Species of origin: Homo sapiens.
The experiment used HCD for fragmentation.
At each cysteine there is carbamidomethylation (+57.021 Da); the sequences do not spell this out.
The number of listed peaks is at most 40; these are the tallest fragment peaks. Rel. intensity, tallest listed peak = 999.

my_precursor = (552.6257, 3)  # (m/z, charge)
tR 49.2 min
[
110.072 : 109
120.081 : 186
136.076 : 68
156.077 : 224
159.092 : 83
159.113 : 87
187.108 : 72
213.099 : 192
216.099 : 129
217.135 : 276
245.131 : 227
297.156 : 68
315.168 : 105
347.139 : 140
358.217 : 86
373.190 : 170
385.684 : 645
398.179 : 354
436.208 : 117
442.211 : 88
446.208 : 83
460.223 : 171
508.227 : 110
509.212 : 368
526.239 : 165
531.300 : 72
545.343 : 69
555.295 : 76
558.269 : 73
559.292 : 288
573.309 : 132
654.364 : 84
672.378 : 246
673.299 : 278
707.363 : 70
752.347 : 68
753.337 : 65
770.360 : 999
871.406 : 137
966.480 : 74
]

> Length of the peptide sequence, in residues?
A total of 15 residues.

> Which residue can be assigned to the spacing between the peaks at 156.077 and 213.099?
A residue mass of 57.021, that of glycine (G), matches the observed gap of 57.022.

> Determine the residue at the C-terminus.
Histidine (H)

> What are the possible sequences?
VSQMLILTPFQGQGH
Posterior probability: 99%

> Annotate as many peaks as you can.
y1 +H 156.077
y2 +G 213.099
y4 +GQ 398.179
y5 +Q 526.239
y7 +PF 770.360
y7^2 385.684
y8 +T 871.406
y8^2 436.208
b2 +VS 187.108
b3 +Q 315.168
b4 +M 446.208
b5 +L 559.292
b6 +I 672.378
y5-17 509.212
y7-17 753.337
y9-18 966.480
b3-18 297.156
b6-18 654.364
a2 159.113
a5 531.300
int SQ 216.099
int ML 245.131
int SQM 347.139
int MLI 358.217
int QML 373.190
int SQML 460.223
int PFQGQ 558.269
Imm-H 110.072
Imm-F 120.081

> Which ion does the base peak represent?
It is y7 at m/z 770.360: the last 7 residues (PFQGQGH), charge 1+.

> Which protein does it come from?
Histone acetyltransferase type B catalytic subunit (HAT1, O14929), residues 238 to 252.

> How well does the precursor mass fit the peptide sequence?
That is an error of +3.1 ppm, since the calculated m/z is 552.6240.

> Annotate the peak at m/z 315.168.
m/z 315.168 is assigned as b3, that is, the first 3 residues (VSQ), charge 1+.